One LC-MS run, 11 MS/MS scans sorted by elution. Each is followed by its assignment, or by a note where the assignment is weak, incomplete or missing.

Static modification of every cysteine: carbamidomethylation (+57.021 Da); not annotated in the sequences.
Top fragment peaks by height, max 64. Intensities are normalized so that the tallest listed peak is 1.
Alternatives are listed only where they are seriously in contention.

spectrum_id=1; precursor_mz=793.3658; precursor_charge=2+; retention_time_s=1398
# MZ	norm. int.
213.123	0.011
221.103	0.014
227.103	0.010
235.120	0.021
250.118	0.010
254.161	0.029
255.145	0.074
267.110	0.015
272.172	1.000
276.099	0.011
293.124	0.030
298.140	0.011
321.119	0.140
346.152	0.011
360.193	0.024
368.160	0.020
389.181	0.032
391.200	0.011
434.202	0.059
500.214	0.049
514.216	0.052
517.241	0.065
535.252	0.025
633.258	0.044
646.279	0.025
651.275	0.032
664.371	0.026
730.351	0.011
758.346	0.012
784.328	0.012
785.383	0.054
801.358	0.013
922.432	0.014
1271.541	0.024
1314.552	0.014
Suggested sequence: [Carbamyl]-NYLTEHPEATDPR, 0.85; else something else, 0.15
Cleavages seen: 6 of 12
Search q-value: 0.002
Marked peaks:
- internal PE, 227.103
- internal HP, 235.120
- y2-H2O+, 254.161
- y2-NH3+, 255.145
- internal EH, 267.110
- y2+, 272.172
- a2+, 293.124
- internal PEA, 298.140
- b2+, 321.119
- internal TEH, 368.160
- b3+, 434.202
- internal PEATD, 514.216
- b4-H2O+, 517.241
- b4+, 535.252
- b5-H2O+, 646.279
- b6-NH3+, 784.328
- y7+, 785.383
- b6+, 801.358
- y8+, 922.432
- b11+, 1314.552

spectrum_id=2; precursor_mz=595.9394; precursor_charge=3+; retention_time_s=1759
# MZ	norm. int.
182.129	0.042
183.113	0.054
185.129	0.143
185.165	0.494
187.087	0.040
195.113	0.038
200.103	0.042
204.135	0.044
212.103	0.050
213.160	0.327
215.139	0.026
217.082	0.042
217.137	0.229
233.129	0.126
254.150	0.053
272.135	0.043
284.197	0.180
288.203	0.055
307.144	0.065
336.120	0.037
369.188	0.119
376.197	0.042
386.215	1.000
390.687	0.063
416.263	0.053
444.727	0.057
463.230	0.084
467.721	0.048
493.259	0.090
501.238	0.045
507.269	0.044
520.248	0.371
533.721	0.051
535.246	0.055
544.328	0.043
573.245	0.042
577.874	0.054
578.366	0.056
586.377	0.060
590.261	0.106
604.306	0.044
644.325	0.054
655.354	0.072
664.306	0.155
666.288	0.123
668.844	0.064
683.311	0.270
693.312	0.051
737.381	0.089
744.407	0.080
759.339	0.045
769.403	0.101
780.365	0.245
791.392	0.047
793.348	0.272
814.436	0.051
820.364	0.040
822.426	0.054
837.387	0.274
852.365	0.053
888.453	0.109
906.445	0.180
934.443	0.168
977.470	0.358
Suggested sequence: KAGYDMWPGPYGSGGSR, 0.99
Cleavages seen: 9 of 16
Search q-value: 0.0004
Marked peaks:
- b2-H2O+, 182.129
- b2-NH3+, 183.113
- internal GYD, 336.120
- y4+, 376.197
- y8++, 390.687
- y5+, 463.230
- y10++, 467.721
- y6+, 520.248
- b5+, 535.246
- precursor-NH3+++, 590.261
- b6+, 666.288
- y7+, 683.311
- y8+, 780.365
- y9-NH3+, 820.364
- y9+, 837.387
- b7+, 852.365
- y10+, 934.443

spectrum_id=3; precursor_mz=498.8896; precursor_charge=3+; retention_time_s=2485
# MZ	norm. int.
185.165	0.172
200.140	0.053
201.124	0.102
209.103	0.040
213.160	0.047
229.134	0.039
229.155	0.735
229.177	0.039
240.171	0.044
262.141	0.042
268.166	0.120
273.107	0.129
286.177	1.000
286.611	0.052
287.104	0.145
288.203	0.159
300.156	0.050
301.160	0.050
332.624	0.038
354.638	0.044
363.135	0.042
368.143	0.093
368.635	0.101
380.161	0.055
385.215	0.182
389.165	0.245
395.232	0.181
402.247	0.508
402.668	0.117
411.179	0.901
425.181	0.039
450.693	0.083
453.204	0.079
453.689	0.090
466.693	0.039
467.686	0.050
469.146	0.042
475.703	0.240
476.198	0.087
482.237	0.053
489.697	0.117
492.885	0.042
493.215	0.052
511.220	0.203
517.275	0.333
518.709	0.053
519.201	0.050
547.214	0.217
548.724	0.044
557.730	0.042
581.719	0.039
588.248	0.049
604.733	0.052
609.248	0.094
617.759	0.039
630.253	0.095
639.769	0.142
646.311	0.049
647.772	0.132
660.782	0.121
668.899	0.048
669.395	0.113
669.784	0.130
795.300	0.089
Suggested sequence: GVYNTYIEDNLR with a calcium ion in place of two protons (+37.947 Da) (unlocalised), 0.40; else something else, 0.60
Marked peaks:
- y2+, 288.203
- y3-NH3+, 385.215
- y3+, 402.247
- precursor-H2O+++, 492.885
- precursor-NH3+++, 493.215
- y4+, 517.275
- y9++, 588.248
- y10-H2O++, 660.782
- y10++, 669.784

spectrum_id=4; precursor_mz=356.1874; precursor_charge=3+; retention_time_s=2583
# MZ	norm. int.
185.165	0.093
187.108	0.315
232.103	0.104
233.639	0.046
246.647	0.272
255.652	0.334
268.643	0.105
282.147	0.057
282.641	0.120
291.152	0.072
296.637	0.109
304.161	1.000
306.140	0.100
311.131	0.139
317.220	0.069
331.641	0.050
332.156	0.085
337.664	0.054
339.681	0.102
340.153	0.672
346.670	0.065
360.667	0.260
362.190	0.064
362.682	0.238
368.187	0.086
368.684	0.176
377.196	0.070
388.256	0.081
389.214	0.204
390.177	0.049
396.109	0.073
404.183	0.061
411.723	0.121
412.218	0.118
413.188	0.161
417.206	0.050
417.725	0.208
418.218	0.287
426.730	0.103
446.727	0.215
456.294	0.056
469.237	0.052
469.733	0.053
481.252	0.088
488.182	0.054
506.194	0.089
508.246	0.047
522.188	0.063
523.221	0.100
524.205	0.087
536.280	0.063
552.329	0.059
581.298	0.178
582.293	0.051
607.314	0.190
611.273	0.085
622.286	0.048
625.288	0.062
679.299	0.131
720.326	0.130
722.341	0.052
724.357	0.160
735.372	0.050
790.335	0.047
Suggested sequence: DVVLVDAGLK and a calcium ion in place of two protons (+37.947 Da), position not fixed by the fragments, 0.40; else something else, 0.60
Marked peaks:
- a2+, 187.108
- y3+, 317.220
- y7-H2O++, 368.187
- y7-NH3++, 368.684
- y7++, 377.196
- y4+, 388.256
- y8-H2O++, 417.725
- y8-NH3++, 418.218
- y8++, 426.730
- y5-H2O+, 523.221
- y5-NH3+, 524.205
- y6-H2O+, 622.286
- b6+, 679.299
- y7-H2O+, 735.372

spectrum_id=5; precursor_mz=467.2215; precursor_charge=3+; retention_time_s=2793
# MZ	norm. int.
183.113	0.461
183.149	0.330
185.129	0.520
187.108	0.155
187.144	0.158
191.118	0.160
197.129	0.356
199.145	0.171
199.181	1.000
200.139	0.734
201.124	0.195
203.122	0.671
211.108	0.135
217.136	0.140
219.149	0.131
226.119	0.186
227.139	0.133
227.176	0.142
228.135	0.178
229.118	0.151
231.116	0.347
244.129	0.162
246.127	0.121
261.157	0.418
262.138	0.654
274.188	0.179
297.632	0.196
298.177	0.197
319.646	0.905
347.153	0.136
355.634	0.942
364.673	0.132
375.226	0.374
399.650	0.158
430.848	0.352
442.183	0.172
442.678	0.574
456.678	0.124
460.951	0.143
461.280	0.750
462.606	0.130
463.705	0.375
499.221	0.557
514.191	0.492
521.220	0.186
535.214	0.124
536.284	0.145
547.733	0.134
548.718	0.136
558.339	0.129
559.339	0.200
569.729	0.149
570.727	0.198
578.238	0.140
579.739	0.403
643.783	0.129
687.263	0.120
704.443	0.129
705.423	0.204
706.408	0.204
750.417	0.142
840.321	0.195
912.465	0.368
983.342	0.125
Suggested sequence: LLNDTDMAIIDK + a calcium ion in place of two protons (+37.947 Da) (site open), 0.40; else something else, 0.60
Marked peaks:
- a2+, 199.181
- b2+, 227.176
- y2-H2O+, 244.129
- y2+, 262.138
- y3+, 375.226
- y8-H2O++, 463.705
- y9-H2O++, 521.220
- y5+, 559.339
- y10-H2O++, 578.238
- y11++, 643.783

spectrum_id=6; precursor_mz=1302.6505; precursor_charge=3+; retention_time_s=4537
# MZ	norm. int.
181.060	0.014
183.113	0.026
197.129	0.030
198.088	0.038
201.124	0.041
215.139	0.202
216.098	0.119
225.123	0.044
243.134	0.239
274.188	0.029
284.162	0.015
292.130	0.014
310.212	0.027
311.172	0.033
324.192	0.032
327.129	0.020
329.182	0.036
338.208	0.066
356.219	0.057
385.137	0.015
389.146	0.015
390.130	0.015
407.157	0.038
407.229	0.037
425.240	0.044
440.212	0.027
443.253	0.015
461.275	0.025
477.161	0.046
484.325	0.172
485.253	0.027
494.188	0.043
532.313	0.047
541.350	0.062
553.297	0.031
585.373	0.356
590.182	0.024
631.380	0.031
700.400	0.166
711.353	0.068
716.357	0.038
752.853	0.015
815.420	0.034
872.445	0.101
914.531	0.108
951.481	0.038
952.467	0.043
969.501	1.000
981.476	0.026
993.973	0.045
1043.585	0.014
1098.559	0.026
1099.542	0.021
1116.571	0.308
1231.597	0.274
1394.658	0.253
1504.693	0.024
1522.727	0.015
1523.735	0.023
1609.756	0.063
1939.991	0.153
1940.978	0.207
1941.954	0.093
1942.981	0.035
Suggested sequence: VPAAKMLAMVLHGMQGTPYIYQGEEIGM[Oxidation]TNPHFTR selected as M+1, 0.40; else something else, 0.60
Marked peaks:
- b2+, 197.129
- y5++, 329.182
- b7++, 356.219
- y13++, 752.853
- y7+, 872.445
- y13+, 1504.693

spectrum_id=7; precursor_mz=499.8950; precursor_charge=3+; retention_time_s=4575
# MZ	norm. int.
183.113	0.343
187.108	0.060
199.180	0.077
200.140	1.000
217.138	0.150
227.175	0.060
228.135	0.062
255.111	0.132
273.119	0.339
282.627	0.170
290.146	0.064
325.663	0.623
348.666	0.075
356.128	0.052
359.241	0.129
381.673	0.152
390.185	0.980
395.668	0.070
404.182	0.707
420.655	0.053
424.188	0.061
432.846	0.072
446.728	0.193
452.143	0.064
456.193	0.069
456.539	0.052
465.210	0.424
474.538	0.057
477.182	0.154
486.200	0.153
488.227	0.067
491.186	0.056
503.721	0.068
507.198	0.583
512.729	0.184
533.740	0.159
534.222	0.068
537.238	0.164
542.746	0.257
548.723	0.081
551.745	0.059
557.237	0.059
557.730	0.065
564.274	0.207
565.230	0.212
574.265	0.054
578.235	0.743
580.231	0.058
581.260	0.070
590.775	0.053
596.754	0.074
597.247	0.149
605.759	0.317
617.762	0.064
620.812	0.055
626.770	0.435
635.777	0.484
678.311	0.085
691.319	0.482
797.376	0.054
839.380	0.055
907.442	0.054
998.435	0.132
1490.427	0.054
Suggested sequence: NIGEILELAGCDR, carrying a calcium ion in place of two protons (+37.947 Da) at an undetermined site, 0.90
Marked peaks:
- a2+, 200.140
- b2+, 228.135
- y2-NH3+, 273.119
- y2+, 290.146
- y7-H2O++, 420.655
- y11+++, 424.188
- y8++, 486.200
- y4+, 507.198
- y9-H2O++, 533.740
- y9++, 542.746
- y5+, 578.235
- y11-H2O++, 626.770
- y11++, 635.777
- y6+, 691.319

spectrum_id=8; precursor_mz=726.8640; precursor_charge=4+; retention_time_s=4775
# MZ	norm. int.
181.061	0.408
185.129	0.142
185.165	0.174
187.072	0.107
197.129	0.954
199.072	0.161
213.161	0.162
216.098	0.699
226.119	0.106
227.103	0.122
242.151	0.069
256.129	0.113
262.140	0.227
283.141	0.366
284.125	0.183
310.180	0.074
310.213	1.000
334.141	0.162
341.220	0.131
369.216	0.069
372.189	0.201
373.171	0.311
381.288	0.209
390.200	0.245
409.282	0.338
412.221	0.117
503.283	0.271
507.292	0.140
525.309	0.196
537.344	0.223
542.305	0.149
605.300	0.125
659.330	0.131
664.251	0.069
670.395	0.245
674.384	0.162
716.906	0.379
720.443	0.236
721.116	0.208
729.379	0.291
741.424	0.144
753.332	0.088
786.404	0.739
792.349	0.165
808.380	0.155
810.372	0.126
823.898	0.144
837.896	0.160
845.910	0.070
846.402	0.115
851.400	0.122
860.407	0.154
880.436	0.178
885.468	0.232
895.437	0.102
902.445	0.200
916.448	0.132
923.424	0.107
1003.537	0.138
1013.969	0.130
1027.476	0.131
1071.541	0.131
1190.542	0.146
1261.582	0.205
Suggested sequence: no reliable match

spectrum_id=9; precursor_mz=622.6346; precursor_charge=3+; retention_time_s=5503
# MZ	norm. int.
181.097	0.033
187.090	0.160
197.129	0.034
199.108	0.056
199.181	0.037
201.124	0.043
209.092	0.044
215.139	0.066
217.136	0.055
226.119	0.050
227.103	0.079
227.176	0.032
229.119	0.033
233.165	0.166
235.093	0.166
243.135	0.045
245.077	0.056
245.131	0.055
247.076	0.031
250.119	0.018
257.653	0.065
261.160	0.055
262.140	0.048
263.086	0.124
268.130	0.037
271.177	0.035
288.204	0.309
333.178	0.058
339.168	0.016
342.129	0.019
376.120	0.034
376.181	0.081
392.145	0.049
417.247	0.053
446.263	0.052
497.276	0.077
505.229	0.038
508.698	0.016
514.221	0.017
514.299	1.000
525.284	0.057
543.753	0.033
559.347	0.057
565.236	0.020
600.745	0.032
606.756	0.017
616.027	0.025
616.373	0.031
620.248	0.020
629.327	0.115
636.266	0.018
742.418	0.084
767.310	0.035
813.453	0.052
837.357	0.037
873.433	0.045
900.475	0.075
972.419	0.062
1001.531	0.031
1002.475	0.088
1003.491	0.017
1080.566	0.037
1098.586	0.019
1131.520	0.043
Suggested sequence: MMLFDEPTSALDPELR selected as M+1, 0.99
Cleavages seen: 10 of 15
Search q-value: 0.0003
Marked peaks:
- internal PT-H2O, 181.097
- internal PT, 199.108
- internal LD-CO, 201.124
- internal EP-H2O, 209.092
- internal EL-CO, 215.139
- internal ML-CO, 217.136
- internal EP, 227.103
- internal LD, 229.119
- internal LF-CO, 233.165
- a2+, 235.093
- internal EL, 243.135
- b2-H2O+, 245.077
- internal ML, 245.131
- y4++, 257.653
- internal LF, 261.160
- b2+, 263.086
- y2-NH3+, 271.177
- y2+, 288.204
- internal DEP, 342.129
- internal FDE, 392.145
- y3+, 417.247
- y4-NH3+, 497.276
- b4-H2O+, 505.229
- y4+, 514.299
- y5+, 629.327
- y6+, 742.418
- b6+, 767.310
- y7+, 813.453
- y8+, 900.475
- y9+, 1001.531
- y10-H2O+, 1080.566
- y10+, 1098.586

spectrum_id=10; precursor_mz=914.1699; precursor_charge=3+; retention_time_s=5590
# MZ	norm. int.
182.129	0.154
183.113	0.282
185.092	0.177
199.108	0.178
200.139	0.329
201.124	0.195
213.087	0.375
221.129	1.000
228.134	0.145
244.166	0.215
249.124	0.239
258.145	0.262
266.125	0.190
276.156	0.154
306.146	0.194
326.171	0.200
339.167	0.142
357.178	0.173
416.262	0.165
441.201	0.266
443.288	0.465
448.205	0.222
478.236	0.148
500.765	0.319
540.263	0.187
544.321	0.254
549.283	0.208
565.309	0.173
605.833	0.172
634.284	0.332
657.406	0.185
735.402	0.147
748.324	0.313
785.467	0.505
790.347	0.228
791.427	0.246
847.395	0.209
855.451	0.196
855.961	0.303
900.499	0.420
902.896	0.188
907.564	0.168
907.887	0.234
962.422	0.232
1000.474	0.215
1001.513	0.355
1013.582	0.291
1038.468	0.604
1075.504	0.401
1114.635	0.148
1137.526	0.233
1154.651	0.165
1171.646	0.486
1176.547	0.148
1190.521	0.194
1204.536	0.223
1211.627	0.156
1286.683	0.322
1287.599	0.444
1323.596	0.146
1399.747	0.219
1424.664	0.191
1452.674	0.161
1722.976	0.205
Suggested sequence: QVEISPVHQPLLLDGTLDQLQQLR, 0.99
Cleavages seen: 13 of 23
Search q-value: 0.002
Marked peaks:
- a2+, 200.139
- b2+, 228.134
- b3-H2O+, 339.167
- b3+, 357.178
- y3+, 416.262
- b9-H2O++, 500.765
- b5-NH3+, 540.263
- y4+, 544.321
- b11-H2O++, 605.833
- y5+, 657.406
- b7-H2O+, 735.402
- y6+, 785.467
- b16-NH3++, 855.961
- y7+, 900.499
- b9-NH3+, 1001.513
- y8+, 1013.582
- y9+, 1114.635
- y10+, 1171.646
- y11+, 1286.683
- y12+, 1399.747
- y15+, 1722.976

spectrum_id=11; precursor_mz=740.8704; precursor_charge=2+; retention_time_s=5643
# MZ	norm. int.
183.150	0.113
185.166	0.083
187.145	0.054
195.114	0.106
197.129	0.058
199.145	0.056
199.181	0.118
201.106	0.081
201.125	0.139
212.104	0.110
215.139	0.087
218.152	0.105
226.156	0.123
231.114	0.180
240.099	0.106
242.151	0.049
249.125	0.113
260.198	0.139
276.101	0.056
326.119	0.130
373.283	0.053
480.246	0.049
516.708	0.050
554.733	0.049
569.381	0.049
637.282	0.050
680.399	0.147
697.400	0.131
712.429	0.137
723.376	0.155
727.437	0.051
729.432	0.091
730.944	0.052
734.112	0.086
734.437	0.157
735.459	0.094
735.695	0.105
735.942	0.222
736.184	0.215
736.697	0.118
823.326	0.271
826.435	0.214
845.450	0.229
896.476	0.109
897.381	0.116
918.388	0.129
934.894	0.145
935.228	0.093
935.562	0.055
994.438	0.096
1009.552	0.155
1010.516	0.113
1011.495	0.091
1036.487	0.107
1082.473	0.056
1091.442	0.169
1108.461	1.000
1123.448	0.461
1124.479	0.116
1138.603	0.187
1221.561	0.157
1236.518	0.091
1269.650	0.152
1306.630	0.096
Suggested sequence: NPMELTDVADLLK, carrying a sodium ion in place of a proton (+21.982 Da) at an undetermined site, 0.90
Marked peaks:
- b2+, 212.104
- y2+, 260.198
- b3-NH3+, 326.119
- y3+, 373.283
- y6+, 680.399
- y8+, 896.476
- y9+, 1009.552
- b10-NH3+, 1091.442
- b10+, 1108.461
- y10+, 1138.603
- b11+, 1221.561
- y11+, 1269.650

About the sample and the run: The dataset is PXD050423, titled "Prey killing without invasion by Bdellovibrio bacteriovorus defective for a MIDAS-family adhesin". Conditions of this sample: organism: Escherichia coli prey with Bdellovibrio bacteriovorus predator; strain: B. bacteriovorus HD100 Δbd0875 on E. coli S17-1; material: empty bdelloplasts enriched by Percoll gradient; genotype: predator deletion of bd0875 (MIDAS adhesin). The proteins had been digested by trypsin. Instrument: Q Exactive, HCD.